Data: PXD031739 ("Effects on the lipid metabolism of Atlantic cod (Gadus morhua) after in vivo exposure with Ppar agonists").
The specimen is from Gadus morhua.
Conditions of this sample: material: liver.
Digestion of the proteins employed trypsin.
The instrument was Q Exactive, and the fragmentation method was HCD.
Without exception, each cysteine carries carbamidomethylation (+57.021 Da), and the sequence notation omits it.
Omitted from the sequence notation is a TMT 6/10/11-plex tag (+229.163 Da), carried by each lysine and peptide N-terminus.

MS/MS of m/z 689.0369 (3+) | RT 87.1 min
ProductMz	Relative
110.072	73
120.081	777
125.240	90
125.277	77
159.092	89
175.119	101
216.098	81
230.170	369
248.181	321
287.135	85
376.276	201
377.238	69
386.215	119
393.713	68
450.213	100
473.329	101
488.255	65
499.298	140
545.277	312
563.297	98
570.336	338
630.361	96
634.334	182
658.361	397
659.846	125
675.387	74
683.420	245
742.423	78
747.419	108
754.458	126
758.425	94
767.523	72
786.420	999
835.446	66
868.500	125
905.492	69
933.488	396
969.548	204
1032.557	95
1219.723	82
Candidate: EEGLQFVTNALALAM(+15.99)GR (near certain, 99%)
Mods: oxidation on M15
Molecular formula: C87[13C]4H150N23[15N]O28S
Calculated monoisotopic mass: 2064.0877 Da
Error: +0.6 ppm
Share of listed intensity explained: 78%
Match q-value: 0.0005
Protein's organism: Gadus morhua
Order not shown by the fragments: E1-E2, T8-A10, A14-G16
Interpreted peaks:
| m/z | ion |
|---|---|
| 175.119 | y1 |
| 450.213 | y4 |
| 563.297 | y5 |
| 634.334 | y6 |
| 747.419 | y7 |
| 488.255 | b2 |
| 545.277 | b3 |
| 658.361 | b4 |
| 786.420 | b5 |
| 933.488 | b6 |
| 1032.557 | b7 |
| 386.215 | y4-CH4SO |
| 499.298 | y5-CH4SO |
| 570.336 | y6-CH4SO |
| 683.420 | y7-CH4SO |
| 754.458 | y8-CH4SO |
| 868.500 | y9-CH4SO |
| 969.548 | y10-CH4SO |
| 630.361 | a4 |
| 758.425 | a5 |
| 905.492 | a6 |
| 216.098 | int. TN |
| 287.135 | int. TNA |
| 120.081 | imm(F) |
| 230.170 | intact tag |